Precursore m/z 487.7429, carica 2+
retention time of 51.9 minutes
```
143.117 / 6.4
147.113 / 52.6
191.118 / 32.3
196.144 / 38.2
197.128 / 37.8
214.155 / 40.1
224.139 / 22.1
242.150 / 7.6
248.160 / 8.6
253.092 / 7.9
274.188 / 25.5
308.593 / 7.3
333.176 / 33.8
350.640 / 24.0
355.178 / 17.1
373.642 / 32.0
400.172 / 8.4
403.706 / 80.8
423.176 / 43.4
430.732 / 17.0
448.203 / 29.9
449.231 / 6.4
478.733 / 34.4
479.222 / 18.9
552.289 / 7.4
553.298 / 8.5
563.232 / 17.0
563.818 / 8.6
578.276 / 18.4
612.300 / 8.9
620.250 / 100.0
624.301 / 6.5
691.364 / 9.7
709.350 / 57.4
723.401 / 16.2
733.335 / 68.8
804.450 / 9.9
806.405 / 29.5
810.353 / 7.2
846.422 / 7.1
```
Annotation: 147.113 = y1 +K, 333.176 = y3 +GE, 448.203 = y4 +D, 563.232 = y5 +D, 620.250 = y6 +G, 733.335 = y7 +L, 846.422 = y8 +L, 242.150 = b2 +QL, 224.139 = b2-H2O, 624.301 = b6-H2O, 810.353 = b8-H2O, 214.155 = a2, 478.733 = p-H2O 2+
Candidate peptides:
1. QLLGDDGEK | almost certain
Formula: C40H67N11O17
Explained intensity: 42%
Precursor neutral mass: 973.471 Da
Residues whose order the peaks leave open: G7-E8

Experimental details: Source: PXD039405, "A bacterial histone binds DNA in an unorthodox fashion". Sample conditions: organism: Bdellovibrio bacteriovorus; material: cells; extract: whole cell extract; method: Q Exactive, HCD, 120 min gradient. Proteins were cut into peptides with trypsin. Fragmented by HCD.